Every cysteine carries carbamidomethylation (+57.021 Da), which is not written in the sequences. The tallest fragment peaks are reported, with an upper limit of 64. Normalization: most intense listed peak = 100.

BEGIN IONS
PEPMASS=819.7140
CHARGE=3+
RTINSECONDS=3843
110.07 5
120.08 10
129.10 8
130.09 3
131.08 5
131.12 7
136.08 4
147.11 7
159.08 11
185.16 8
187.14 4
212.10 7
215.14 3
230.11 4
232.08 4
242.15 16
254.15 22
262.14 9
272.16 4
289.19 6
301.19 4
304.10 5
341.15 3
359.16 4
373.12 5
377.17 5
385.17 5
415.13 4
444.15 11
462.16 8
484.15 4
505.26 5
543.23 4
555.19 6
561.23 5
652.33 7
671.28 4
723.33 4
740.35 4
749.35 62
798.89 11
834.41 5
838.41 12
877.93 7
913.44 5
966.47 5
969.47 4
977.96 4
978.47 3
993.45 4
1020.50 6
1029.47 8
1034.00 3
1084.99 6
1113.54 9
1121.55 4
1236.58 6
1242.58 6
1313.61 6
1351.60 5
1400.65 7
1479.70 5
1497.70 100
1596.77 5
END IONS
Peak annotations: y1 +K = 147.11 | y2 +D = 262.14 | y3 +D = 377.17 | y4 +K = 505.26 | y5 +F = 652.33 | y6 +W = 838.41 | y7 +Q = 966.47 | y8 +F = 1113.54 | y9 +E = 1242.58 | y10 +A = 1313.61 | y11 +S = 1400.65 | y12 +P = 1497.70 | y12++ = 749.35 | y13 +V = 1596.77 | y13++ = 798.89 | y14++ +A = 834.41 | y15++ +S = 877.93 | y16++ +A = 913.44 | y17++ +E = 977.96 | b2 +TL = 215.14 | y1-H2O = 129.10 | y1-NH3 = 130.09 | y3-H2O = 359.16 | y12-H2O = 1479.70 | y12-H2O++ = 740.35 | a2 = 187.14 | internal AS-CO = 131.08 | internal AS = 159.08 | internal ASA-H2O = 212.10 | internal ASA = 230.11 | internal LQ = 242.15 | internal PSAE = 385.17 | immonium F = 120.08
Sequence: TLQCEASAVPSAEFQWFKDDK (confidence 0.99)
Modified residues: only the fixed ones | Elemental formula: C109H161N27O36S | Calculated mass: 2456.1318 Da | Matched intensity: 68% | Cleavages seen: 18 of 20 | Precursor neutral mass: 2456.120 Da | Peptide ends: one end was not made by the enzyme

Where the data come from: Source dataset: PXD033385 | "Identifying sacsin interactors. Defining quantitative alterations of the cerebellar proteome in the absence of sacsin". The study covers Homo sapiens and Mus musculus. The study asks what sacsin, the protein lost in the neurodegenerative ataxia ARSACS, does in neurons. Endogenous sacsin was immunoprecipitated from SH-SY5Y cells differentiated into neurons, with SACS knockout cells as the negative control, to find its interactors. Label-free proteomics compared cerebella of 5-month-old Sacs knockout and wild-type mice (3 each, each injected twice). Sample conditions: strain: C57BL/6; material: cerebellum; genotype: wild type; extract: whole tissue lysate (8 M urea); method: Orbitrap Exploris 480. Digested with trypsin. The fragmentation method was HCD.